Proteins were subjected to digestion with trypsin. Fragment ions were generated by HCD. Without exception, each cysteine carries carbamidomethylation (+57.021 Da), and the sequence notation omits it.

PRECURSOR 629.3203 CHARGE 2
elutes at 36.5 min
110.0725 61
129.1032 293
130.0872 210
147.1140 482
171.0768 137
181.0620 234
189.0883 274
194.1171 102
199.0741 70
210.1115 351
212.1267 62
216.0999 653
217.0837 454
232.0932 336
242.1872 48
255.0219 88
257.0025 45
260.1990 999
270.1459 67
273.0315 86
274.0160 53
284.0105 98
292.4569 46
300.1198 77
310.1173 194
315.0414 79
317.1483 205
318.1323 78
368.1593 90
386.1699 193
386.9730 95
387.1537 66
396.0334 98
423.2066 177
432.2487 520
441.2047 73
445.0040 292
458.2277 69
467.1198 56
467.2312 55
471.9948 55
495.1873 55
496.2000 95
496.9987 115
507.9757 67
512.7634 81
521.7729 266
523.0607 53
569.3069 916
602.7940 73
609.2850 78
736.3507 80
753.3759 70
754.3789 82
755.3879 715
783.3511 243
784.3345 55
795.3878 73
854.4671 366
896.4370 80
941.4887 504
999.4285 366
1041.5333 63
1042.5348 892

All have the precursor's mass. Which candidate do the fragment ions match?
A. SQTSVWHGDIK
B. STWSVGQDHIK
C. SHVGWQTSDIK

Answer: A
A count of matched b and y ions gives 11 for A, 3 for B and 2 for C.

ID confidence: 99%
Annotation: y2 260.1990 | y5 569.3069 | y9 1042.5348 | y6 755.3879 | b2 216.0999 | y4 432.2487 | y8 941.4887 | y1 147.1140 | y7 854.4671 | y1-18 129.1032 | int TS 189.0883 | y9^2+ 521.7729 | y1-17 130.0872 | b3 317.1483 | int HGD 310.1173 | b4-18 386.1699 | int TS-18 171.0768 | int WHGD 496.2000 | y9-18^2+ 512.7634 | b3-17 300.1198 | b2-17 199.0741 | b4-17 387.1537 | imm(H) 110.0725 | y2-18 242.1872